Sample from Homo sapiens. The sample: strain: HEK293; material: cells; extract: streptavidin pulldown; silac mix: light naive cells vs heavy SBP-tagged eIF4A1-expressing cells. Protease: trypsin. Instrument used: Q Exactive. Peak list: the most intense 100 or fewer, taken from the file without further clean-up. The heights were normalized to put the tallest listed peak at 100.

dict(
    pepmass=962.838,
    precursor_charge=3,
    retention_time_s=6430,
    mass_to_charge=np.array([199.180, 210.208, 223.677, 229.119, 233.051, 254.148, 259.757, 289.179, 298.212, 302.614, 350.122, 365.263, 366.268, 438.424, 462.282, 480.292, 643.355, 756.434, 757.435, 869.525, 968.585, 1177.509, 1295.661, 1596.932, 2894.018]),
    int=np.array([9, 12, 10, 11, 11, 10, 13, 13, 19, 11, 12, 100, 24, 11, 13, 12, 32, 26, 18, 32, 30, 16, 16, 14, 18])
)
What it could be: {"ALLDSQFSYQHAIEESVVLIYDPIK[+8.0142]": 0.90}
Modified residues: a heavy SILAC label on K25; Elemental formula: C127[13C]6H204N28[15N]2O41; Calculated mass: 2885.4942 Da; Bond coverage: 7 of 24; Protein: Eukaryotic translation initiation factor 3 subunit H (EIF3H, O15372); Measured neutral mass: 2885.492 Da
Marked peaks: 229.119 internal-LD, 298.212 b3+, 365.263 y3+, 366.268 y3+ M+1, 462.282 y4-H2O+, 480.292 y4+, 643.355 y5+, 756.434 y6+, 757.435 y6+ M+1, 869.525 y7+, 968.585 y8+